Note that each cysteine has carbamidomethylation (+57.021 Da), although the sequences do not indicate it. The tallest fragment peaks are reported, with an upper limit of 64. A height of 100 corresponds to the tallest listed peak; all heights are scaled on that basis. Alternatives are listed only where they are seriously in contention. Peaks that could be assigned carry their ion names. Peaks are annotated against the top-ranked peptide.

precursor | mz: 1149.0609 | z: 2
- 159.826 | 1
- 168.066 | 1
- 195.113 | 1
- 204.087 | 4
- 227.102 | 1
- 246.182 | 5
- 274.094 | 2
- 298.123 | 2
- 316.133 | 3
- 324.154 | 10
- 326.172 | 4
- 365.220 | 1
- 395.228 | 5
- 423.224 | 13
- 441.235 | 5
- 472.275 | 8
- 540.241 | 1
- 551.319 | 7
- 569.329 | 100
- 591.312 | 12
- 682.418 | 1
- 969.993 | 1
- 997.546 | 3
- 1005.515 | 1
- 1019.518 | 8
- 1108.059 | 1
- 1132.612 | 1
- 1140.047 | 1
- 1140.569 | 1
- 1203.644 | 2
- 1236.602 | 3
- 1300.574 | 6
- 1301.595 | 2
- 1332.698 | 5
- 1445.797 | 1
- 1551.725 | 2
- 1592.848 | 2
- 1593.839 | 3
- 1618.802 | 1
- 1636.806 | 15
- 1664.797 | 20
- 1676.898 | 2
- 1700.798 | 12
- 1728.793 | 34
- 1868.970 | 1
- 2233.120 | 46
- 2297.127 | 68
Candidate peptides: no peptide assigned

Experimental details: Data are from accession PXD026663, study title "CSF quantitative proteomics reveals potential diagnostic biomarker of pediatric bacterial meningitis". This sample is of Homo sapiens origin. Recorded for this sample: material: cerebrospinal fluid. Protein digestion was performed with trypsin. For these measurements the instrument was Q Exactive. Fragment m/z values are singly charged equivalents where a charge could be assigned, and as recorded otherwise.